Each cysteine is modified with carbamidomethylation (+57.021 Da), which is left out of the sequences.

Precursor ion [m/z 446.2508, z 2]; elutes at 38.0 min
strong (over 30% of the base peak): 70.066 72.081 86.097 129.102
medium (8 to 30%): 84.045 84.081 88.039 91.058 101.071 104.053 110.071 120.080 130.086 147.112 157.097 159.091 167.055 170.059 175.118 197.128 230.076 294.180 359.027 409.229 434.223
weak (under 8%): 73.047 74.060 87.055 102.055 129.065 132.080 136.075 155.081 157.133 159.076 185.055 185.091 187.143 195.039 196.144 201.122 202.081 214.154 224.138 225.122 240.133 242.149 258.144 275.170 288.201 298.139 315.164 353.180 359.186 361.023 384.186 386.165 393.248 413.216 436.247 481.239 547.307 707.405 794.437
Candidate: PSNSIVFK
Confidence: 0.85
Close rivals: something unlisted - 0.15
Chemical formula: C41H66N10O12 | Calculated mass: 890.4862 Da | Explained intensity: 55% | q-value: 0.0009 | From protein: Glucose-6-phosphate isomerase (GPI, A0A671TJT3)
Matched peaks: [(147.112, "y1"), (294.180, "y2"), (393.248, "y3"), (707.405, "y6"), (794.437, "y7"), (185.091, "b2"), (386.165, "b4"), (129.102, "y1-H2O"), (130.086, "y1-NH3"), (481.239, "b5-H2O"), (157.097, "a2"), (201.122, "int. SI"), (202.081, "int. SN"), (315.164, "int. NSI"), (70.066, "imm(P)"), (72.081, "imm(V)"), (84.081, "imm(K-NH3)"), (86.097, "imm(L/I)"), (87.055, "imm(N)"), (120.080, "imm(F)")]

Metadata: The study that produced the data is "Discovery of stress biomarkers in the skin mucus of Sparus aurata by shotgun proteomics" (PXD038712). The sample analysed here came from Sparus aurata. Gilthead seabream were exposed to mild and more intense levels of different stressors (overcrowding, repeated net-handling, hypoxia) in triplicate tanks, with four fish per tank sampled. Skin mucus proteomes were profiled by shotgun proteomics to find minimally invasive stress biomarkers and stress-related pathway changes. Sample details: material: skin mucus; treatment: hypoxia. The proteins had been digested by trypsin. Mass spectrometer: Q Exactive.